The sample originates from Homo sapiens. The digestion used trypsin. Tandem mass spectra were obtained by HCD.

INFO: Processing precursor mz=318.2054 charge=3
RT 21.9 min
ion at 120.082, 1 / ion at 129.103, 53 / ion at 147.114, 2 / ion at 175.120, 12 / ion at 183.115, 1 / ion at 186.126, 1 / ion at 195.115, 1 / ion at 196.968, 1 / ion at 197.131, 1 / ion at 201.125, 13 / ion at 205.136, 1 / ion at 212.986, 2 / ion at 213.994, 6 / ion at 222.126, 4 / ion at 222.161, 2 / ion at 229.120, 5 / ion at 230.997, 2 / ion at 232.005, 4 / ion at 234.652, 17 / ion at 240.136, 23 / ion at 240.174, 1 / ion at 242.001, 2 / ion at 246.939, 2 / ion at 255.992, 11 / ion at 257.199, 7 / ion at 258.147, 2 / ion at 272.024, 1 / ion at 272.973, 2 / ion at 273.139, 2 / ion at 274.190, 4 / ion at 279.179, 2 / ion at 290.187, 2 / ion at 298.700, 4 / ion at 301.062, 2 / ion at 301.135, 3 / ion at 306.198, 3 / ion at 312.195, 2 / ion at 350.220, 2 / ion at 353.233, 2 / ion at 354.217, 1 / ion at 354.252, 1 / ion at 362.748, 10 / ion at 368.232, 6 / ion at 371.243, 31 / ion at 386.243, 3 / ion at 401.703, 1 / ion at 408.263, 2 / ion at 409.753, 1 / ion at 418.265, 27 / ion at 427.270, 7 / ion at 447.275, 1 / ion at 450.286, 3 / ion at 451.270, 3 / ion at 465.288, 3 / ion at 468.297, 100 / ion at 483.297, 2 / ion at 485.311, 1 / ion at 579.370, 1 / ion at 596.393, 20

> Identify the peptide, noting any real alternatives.
VEKKPPVR
Match confidence: firm, 99%
Other contenders: -

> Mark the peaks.
468.297: y4, 371.243: y3, 418.265: y7-18(2+), 240.136: int EK-18, 596.393: y5, 234.652: y4(2+), 201.125: a2, 175.120: y1, 362.748: y6(2+), 427.270: y7(2+), 257.199: int KK, 368.232: int EKK-18, 229.120: b2, 298.700: y5(2+), 274.190: y2, 451.270: y4-17, 450.286: y4-18, 386.243: int EKK, 483.297: int EKKP, 290.187: y5-17(2+), 353.233: y3-18, 258.147: int EK, 197.131: int PV, 354.217: y3-17, 485.311: b4, 354.252: int KKP, 186.126: y3(2+), 195.115: int PP, 579.370: y5-17